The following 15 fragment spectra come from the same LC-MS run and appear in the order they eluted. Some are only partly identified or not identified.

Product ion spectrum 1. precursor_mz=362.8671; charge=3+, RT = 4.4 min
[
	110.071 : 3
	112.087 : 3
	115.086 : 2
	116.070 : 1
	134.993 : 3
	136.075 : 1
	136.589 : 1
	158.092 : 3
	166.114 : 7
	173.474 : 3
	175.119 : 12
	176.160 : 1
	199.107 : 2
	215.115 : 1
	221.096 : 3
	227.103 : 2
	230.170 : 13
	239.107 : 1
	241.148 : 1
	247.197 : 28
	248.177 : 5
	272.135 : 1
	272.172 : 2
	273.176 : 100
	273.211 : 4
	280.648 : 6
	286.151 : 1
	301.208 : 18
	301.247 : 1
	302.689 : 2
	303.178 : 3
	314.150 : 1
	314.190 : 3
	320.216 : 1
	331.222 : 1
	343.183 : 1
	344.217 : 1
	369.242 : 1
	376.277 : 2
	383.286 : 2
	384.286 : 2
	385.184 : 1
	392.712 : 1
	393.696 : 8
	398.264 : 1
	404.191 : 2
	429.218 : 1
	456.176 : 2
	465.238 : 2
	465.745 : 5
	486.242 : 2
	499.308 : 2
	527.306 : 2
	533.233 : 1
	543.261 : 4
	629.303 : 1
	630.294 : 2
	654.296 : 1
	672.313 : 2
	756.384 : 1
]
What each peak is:
y_1	175.119
y_2	331.222
y_2++	166.114
y_5++	280.648
y_7++	393.696
b_1	301.208
b_2	398.264
b_3	527.306
b_6	756.384
y_1-NH3	158.092
y_2-NH3	314.190
y_3-NH3	429.218
y_3-NH3++	215.115
y_4-NH3	486.242
y_5-NH3	543.261
y_5-NH3++	272.135
y_6-NH3	672.313
y_7-NH3++	385.184
a_1	273.211
a_3	499.308
PEGGD internal	456.176
Imm-R-NH3	112.087
cleaved tag	230.170
First choice: [+229.1629]-APEGGDRR (uncertain)

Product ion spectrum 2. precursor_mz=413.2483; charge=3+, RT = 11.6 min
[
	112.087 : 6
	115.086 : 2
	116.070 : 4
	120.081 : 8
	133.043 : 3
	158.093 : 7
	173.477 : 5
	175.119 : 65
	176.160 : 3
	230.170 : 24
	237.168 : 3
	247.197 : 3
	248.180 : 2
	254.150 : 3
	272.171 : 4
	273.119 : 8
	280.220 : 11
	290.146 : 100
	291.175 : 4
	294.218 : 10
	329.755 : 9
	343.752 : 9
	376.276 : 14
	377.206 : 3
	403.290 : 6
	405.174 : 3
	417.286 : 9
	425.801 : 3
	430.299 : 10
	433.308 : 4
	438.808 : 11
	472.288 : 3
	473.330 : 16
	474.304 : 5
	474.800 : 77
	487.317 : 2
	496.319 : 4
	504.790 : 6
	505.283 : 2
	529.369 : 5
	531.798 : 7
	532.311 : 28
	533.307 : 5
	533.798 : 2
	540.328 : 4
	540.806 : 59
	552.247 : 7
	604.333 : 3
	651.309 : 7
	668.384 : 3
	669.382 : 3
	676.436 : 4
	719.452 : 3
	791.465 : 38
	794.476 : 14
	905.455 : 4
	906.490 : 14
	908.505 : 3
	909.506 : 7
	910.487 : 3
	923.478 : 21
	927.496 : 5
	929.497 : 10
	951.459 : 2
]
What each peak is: no ion series assigned
First choice: no confident match

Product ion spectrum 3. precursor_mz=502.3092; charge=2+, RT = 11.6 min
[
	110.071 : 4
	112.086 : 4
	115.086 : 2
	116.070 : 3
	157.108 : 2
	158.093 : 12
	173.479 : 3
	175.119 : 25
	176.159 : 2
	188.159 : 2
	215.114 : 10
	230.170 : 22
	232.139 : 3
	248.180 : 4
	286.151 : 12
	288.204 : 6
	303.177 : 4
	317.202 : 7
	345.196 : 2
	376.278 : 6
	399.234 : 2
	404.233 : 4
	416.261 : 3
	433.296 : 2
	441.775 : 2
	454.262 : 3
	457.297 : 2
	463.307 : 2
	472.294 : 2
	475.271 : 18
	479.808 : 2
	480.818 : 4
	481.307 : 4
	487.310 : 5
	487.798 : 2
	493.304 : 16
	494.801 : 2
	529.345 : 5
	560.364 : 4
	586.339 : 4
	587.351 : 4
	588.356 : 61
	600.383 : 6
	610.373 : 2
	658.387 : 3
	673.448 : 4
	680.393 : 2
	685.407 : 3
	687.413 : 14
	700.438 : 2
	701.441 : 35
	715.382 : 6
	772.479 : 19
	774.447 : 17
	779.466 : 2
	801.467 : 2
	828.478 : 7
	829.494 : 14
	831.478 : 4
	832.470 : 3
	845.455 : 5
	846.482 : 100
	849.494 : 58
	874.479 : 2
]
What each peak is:
y_1	175.119
y_2	232.139
y_3	303.177
y_4	416.261
y_5	529.345
y_6	600.383
y_7	687.413
b_1	317.202
b_2	404.233
b_3	475.271
b_4	588.356
b_5	701.441
b_6	772.479
b_7	829.494
y_1-H2O	157.108
y_1-NH3	158.093
y_2-NH3	215.114
y_3-NH3	286.151
y_4-NH3	399.234
a_4	560.364
a_5	673.448
p-H2O++	493.304
Imm-R-NH3	112.086
cleaved tag	230.170
First choice: [+229.1629]-SSALIAGR (secure)
Molecular formula: C40[13C]4H79N12[15N]O13 | Calculated mass: 1002.6025 Da | Source protein: Ammonium transporter (CHLRE_07g355650v5, A0A2K3DLL1)

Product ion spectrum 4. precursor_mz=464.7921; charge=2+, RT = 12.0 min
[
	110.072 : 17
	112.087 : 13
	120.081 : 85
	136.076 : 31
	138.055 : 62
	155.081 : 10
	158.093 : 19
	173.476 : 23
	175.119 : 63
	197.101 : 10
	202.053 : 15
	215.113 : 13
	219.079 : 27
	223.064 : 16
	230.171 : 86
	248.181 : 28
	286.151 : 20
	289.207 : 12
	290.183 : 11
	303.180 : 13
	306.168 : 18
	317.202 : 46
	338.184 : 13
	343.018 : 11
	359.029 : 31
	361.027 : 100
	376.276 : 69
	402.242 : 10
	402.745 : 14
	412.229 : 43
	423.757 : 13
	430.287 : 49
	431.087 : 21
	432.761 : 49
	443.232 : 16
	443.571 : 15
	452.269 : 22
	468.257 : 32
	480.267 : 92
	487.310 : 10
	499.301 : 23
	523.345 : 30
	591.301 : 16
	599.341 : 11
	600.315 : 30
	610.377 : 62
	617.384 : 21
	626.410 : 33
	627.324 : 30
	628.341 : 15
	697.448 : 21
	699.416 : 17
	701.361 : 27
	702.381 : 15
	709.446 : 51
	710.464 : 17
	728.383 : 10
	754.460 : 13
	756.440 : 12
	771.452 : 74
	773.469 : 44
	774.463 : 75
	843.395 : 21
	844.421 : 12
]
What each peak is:
y_1	175.119
y_3	303.180
y_4	402.242
y_5	499.301
b_1	317.202
b_2	430.287
b_4	626.410
b_5	697.448
b_6	754.460
y_1-NH3	158.093
y_2-NH3	215.113
y_3-NH3	286.151
a_1	289.207
Imm-R-NH3	112.087
cleaved tag	230.171
First choice: [+229.1629]-SLPVAGR (probable)
Molecular formula: C38[13C]4H74N11[15N]O11 | Calculated mass: 927.5705 Da | Source protein: Actin-related protein 3 (CHLRE_16g676050v5, A0A2K3CVD9)

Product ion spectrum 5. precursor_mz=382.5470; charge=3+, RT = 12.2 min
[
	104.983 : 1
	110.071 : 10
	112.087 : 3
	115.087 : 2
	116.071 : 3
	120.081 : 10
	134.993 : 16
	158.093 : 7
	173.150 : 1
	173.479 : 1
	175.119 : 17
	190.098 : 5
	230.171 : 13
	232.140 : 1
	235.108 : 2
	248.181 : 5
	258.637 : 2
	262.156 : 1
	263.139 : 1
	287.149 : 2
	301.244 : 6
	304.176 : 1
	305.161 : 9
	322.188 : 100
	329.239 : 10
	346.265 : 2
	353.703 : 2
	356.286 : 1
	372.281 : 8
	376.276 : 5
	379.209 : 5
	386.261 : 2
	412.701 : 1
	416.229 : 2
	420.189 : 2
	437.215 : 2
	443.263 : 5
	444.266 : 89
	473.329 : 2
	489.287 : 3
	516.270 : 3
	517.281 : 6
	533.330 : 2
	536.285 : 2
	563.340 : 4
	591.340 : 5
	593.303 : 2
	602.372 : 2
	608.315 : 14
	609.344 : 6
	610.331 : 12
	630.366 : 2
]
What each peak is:
y_1	175.119
y_2	232.140
y_3	379.209
y_4	516.270
y_4++	258.637
b_3	517.281
b_4	630.366
y_1-NH3	158.093
a_3	489.287
a_4	602.372
Imm-H	110.071
Imm-R-NH3	112.087
Imm-F	120.081
cleaved tag	230.171
First choice: [+229.1629]-EGTIHFGR (probable)
Molecular formula: C48[13C]4H81N14[15N]O14 | Calculated mass: 1144.6192 Da

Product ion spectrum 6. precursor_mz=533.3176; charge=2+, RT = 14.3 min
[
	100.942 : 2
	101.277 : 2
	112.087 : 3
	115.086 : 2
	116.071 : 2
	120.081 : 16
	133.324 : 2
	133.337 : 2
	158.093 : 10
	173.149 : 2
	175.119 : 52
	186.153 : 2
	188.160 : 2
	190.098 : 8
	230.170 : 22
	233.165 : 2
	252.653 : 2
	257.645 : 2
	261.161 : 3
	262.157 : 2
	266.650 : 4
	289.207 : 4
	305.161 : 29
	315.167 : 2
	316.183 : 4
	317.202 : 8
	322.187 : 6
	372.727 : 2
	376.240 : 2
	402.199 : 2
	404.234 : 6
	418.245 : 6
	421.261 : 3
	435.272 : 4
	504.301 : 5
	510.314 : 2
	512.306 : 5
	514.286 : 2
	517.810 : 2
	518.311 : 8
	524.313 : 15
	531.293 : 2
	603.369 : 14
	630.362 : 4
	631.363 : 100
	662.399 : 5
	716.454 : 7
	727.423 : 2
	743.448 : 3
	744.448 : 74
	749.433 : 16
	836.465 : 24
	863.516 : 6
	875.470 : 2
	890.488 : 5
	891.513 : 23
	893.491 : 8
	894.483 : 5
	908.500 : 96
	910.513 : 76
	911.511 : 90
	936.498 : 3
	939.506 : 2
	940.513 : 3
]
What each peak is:
y_1	175.119
y_2	322.187
y_3	435.272
y_5	662.399
y_6	749.433
b_1	317.202
b_2	404.234
b_4	631.363
b_5	744.448
b_6	891.513
y_1-NH3	158.093
y_2-NH3	305.161
y_3-NH3	418.245
b_3-H2O	514.286
b_5-NH3	727.423
a_1	289.207
a_2	376.240
a_3	504.301
a_4	603.369
a_5	716.454
a_6	863.516
p-H2O++	524.313
IF-CO internal	233.165
IF internal	261.161
SQV internal	315.167
Imm-R-NH3	112.087
Imm-F	120.081
cleaved tag	230.170
First choice: [+229.1629]-SSQVIFR (favoured)

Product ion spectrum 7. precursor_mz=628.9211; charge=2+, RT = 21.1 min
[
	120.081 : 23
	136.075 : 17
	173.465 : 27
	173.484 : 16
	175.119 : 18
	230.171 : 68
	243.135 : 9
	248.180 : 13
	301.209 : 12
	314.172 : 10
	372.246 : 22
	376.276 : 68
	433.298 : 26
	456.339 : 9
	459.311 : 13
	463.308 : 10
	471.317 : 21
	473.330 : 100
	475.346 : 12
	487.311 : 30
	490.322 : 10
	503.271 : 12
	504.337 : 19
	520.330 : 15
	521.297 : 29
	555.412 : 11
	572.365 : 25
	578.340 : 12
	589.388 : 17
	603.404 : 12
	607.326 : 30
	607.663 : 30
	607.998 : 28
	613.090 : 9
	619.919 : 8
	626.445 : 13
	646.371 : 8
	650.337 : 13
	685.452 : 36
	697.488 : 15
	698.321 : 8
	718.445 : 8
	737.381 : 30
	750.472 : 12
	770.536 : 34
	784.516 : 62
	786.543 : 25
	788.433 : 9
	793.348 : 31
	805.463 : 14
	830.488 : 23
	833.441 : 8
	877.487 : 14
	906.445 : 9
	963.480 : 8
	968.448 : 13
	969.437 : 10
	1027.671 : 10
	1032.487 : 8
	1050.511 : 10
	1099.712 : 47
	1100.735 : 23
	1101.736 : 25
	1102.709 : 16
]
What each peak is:
y_1	376.276
y_2	473.330
b_3	572.365
b_4	685.452
b_5	784.516
p-H2O++	619.919
cleaved tag	230.171
First choice: [+229.1629]-ITQIVPK[+229.1629] (uncertain)

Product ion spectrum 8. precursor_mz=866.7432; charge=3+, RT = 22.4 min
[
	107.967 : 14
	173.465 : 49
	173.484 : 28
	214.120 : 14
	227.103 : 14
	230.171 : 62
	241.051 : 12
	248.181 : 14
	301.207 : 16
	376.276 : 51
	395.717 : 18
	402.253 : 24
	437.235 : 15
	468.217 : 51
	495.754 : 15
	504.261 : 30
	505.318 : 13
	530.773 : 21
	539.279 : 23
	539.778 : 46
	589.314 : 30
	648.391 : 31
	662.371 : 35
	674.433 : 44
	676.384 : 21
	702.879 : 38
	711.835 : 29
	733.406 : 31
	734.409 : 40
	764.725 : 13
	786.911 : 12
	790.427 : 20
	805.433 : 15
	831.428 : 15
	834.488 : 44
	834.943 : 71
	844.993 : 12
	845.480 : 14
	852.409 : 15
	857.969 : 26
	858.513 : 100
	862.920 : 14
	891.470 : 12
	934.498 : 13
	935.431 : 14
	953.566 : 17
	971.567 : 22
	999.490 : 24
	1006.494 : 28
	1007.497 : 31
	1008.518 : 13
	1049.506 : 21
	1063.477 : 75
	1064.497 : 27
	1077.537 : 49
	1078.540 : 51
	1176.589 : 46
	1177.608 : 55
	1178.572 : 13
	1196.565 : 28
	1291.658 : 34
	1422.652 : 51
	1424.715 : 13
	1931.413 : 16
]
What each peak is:
y_1	376.276
y_2	505.318
y_4	676.384
y_5	805.433
y_7	1049.506
y_8	1196.565
y_10	1422.652
y_10++	711.835
b_6	935.431
b_8	1063.477
b_9	1176.589
y_8-H2O	1178.572
b_8-CH4SO	999.490
cleaved tag	230.171
First choice: [+229.1629]-NM[+15.9949]VC[+57.0215]NAAGIPEFDEEGNEK[+229.1629] (probable)
Molecular formula: C103[13C]8H174N26[15N]2O39S2 | Calculated mass: 2597.2143 Da | Source protein: C2 domain-containing protein (CHLRE_12g559450v5, A0A2K3D5L8)

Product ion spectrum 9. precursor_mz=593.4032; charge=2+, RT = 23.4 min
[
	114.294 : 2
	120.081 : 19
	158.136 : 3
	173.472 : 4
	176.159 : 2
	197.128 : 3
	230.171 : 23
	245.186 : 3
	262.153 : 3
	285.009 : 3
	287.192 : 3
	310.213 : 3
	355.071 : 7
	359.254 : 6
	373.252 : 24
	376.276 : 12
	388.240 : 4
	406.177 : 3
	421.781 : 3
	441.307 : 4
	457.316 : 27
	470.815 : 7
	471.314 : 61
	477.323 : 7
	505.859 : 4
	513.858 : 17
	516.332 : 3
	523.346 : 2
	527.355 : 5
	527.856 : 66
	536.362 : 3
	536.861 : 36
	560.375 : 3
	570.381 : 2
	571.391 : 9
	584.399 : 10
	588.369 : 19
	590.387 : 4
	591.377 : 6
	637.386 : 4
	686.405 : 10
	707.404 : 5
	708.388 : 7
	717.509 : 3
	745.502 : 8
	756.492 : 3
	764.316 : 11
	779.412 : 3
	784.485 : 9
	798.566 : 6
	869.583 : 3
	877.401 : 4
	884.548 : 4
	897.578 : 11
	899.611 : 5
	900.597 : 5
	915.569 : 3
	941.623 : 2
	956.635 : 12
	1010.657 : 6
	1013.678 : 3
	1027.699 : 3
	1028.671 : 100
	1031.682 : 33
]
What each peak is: no ion series assigned
First choice: no confident match

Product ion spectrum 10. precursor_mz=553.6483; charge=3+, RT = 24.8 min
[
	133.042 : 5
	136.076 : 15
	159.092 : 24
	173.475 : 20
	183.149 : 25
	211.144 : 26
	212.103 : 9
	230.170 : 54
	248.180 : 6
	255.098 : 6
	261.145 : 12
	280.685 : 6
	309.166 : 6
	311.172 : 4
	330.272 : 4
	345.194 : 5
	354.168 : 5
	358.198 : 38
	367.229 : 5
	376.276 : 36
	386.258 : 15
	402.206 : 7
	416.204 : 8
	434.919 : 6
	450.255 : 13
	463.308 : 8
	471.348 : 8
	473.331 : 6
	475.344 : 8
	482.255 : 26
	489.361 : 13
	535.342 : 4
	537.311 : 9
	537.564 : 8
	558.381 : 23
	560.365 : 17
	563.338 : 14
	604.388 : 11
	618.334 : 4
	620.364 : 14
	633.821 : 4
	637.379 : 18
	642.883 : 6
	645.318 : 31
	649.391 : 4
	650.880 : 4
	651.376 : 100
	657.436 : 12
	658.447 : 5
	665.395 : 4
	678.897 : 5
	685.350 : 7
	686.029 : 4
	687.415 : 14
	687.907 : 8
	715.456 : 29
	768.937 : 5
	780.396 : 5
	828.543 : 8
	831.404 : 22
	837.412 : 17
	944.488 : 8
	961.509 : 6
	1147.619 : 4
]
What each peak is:
y_2	261.145
y_3	358.198
y_4	715.456
y_5	828.543
b_1	367.229
b_2	482.255
b_3	645.318
b_4	831.404
b_4++	416.204
b_5	944.488
b_6++	651.376
Imm-Y	136.076
Imm-W	159.092
cleaved tag	230.170
First choice: [+229.1629]-HDYWIK[+229.1629]PLE (probable)
Molecular formula: C74[13C]8H121N15[15N]2O19 | Calculated mass: 1657.9234 Da | Source protein: Uncharacterized protein (CHLRE_09g396438v5, A0A2K3DEL6)

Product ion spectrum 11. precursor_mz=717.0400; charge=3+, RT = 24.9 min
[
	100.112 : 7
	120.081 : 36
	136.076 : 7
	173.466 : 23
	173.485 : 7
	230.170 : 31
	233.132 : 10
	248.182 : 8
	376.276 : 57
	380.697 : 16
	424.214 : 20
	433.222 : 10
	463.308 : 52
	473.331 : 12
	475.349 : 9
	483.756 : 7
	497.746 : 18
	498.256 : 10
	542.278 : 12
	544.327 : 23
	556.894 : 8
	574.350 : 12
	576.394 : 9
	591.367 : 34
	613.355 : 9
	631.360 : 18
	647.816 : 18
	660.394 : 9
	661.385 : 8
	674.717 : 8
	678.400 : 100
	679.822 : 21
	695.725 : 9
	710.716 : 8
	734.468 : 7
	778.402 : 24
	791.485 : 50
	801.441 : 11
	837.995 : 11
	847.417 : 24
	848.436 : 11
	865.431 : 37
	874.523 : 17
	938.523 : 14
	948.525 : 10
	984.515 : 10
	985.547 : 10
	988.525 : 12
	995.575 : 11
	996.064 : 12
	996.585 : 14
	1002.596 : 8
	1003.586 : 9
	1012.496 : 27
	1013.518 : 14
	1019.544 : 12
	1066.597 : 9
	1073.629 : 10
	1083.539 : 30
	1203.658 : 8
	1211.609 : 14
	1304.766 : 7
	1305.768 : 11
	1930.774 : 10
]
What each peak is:
y_1	376.276
y_2	463.308
y_3	591.367
y_4	678.400
y_5	791.485
y_6	938.523
y_7	1066.597
b_4	544.327
b_5	631.360
b_6	778.402
b_7	865.431
b_8	1012.496
b_9	1083.539
b_10	1211.609
y_3-NH3	574.350
y_4-H2O	660.394
y_6-CH4SO	874.523
b_5-H2O	613.355
b_7-H2O	847.417
b_9-CH4SO	1019.544
Imm-F	120.081
cleaved tag	230.170
First choice: [+229.1629]-GGSISM[+15.9949]SFAQM[+15.9949]LSQSK[+229.1629] (secure)
Molecular formula: C85[13C]8H155N21[15N]2O30S2 | Calculated mass: 2148.0961 Da | Source protein: Uncharacterized protein (CHLRE_06g251000v5, A8HYQ6)

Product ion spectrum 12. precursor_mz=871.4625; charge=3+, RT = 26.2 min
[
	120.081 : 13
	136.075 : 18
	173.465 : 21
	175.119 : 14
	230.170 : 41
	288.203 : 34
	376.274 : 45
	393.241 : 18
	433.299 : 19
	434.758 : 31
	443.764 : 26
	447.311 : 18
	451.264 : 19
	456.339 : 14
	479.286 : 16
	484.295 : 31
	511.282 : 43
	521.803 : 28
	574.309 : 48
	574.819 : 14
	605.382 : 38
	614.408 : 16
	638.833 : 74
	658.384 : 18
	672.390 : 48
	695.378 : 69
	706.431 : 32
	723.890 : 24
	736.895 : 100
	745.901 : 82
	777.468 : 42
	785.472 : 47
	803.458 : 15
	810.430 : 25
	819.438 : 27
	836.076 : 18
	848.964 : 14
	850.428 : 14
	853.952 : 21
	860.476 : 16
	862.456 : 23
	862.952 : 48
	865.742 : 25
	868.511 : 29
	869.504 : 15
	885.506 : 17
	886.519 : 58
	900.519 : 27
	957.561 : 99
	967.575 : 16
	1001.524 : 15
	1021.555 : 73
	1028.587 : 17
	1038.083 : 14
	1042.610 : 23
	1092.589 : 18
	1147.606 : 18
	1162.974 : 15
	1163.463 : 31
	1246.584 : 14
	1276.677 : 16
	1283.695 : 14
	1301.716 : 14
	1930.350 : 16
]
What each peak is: no ion series assigned
First choice: no confident match

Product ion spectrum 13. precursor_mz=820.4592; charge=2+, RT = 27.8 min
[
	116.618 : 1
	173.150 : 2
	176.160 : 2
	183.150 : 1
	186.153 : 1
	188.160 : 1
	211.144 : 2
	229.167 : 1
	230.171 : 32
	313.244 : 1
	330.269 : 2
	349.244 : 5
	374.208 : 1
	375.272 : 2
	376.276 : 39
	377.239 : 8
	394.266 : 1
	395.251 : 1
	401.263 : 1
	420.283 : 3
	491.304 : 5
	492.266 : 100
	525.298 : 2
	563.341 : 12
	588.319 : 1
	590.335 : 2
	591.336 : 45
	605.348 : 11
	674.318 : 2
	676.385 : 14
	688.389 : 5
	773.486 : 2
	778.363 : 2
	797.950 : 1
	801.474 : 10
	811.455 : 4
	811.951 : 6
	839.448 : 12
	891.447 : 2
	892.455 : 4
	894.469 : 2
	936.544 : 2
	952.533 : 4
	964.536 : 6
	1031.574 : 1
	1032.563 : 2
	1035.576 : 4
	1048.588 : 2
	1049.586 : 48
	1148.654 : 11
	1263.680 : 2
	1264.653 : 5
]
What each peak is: no ion series assigned
First choice: unknown

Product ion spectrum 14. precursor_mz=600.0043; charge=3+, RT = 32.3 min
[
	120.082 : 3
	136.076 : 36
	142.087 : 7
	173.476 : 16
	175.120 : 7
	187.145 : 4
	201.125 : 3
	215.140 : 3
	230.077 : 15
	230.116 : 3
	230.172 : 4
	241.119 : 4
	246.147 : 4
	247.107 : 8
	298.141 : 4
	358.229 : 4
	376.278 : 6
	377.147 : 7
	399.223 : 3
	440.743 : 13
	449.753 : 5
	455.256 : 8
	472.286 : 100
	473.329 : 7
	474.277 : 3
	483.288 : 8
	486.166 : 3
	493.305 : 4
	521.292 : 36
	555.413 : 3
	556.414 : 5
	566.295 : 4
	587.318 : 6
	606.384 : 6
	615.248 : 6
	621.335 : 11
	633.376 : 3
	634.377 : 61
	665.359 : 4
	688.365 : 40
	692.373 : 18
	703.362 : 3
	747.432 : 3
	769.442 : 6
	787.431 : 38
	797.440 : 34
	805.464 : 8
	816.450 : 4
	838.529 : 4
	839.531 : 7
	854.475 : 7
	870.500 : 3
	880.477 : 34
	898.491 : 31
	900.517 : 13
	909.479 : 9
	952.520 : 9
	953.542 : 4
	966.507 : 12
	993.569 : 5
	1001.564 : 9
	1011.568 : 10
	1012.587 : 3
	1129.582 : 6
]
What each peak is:
y_1	175.120
y_4	472.286
y_5	587.318
y_6	688.365
y_7	787.431
y_8	900.517
y_9	1001.564
b_2	358.229
b_3	521.292
b_4	634.377
b_5	797.440
b_6	898.491
b_7	1011.568
b_6-H2O	880.477
b_7-H2O	993.569
a_4	606.384
a_5	769.442
TL-CO internal	187.145
VT internal	201.125
TL internal	215.140
Imm-Y	136.076
cleaved tag	230.172
First choice: [+229.1629]-GAYIYTLVTDPSLR (secure)
Molecular formula: C80[13C]4H133N18[15N]O24 | Calculated mass: 1796.9875 Da | Source protein: Chitinase (CHLRE_10g458350v5, A0A2K3DBP7)

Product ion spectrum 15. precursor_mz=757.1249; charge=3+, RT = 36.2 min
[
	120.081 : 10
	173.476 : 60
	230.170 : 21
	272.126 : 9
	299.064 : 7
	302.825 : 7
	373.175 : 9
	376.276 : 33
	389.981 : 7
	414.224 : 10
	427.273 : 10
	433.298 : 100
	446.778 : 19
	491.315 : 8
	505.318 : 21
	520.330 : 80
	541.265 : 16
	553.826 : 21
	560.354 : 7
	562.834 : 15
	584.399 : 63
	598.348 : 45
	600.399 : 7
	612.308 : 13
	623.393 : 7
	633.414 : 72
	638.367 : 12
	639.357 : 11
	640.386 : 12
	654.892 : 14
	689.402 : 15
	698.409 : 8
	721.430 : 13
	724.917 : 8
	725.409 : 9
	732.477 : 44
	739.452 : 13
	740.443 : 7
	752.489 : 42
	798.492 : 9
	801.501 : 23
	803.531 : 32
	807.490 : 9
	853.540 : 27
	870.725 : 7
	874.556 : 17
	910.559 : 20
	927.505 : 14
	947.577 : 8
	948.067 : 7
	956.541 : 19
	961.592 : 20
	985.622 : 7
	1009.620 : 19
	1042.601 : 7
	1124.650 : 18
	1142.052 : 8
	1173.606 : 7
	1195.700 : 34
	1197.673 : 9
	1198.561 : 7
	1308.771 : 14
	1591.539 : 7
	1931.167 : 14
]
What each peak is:
y_1	376.276
y_2	433.298
y_3	520.330
y_4	633.414
y_5	732.477
y_6	803.531
y_7	874.556
y_8	961.592
b_3	584.399
b_5	752.489
b_6	853.540
b_7	910.559
b_8	1009.620
b_9	1124.650
b_10	1195.700
b_11	1308.771
GVD internal	272.126
TGVD internal	373.175
PATGVD internal	541.265
cleaved tag	230.170
First choice: [+229.1629]-LLQPATGVDALSAAVLSGK[+229.1629] (secure)
Molecular formula: C96[13C]8H179N23[15N]2O30 | Calculated mass: 2268.3459 Da | Source protein: 1-phosphatidylinositol 4-kinase (CHLRE_05g245550v5, A0A2K3DS70)

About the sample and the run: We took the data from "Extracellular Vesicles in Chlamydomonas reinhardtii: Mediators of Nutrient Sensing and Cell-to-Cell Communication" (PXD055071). The analysed material came from Chlamydomonas reinhardtii. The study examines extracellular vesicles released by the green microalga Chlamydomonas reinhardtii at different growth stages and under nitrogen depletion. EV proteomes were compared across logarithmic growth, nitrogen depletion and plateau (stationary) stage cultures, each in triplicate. The sample: material: extracellular vesicles from culture medium. The proteins were cleaved with trypsin. Note that the data were acquired on Orbitrap Fusion with HCD fragmentation.